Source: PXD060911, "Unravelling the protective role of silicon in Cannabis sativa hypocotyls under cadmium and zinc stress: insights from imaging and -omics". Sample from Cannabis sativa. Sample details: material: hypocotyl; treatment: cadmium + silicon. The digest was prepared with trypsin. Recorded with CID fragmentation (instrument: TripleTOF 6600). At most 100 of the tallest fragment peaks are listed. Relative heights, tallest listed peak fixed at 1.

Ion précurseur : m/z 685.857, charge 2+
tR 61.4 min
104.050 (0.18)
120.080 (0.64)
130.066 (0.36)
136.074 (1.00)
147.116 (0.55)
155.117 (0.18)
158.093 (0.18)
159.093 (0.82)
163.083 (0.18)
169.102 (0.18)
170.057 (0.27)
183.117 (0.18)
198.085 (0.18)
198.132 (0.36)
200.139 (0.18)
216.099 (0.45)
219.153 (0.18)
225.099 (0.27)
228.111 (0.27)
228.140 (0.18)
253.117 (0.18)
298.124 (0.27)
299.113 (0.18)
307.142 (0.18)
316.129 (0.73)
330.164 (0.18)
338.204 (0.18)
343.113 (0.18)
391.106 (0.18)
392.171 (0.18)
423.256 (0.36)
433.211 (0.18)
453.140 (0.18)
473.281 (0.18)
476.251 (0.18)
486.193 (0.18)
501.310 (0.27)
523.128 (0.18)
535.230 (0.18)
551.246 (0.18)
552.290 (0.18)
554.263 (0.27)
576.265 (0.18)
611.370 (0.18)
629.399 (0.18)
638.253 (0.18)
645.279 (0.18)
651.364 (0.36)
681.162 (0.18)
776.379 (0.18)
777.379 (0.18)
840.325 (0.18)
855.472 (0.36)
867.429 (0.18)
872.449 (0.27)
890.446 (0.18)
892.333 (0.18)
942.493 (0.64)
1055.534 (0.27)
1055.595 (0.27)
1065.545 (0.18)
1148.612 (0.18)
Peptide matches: {"WEISGFVEYIK": 0.99}
Formula: C67H95N13O18
Intensity explained: 35%
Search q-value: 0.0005
Precursor neutral mass: 1369.699 Da
Annotated peaks: {"136.074": "Y immonium", "159.093": "W immonium", "316.129": "b2", "120.080": "F immonium", "942.493": "y8", "423.256": "y3", "651.364": "y5", "855.472": "y7", "298.124": "b2-H2O", "1055.595": "y9", "330.164": "EIS internal", "433.211": "GFVE internal"}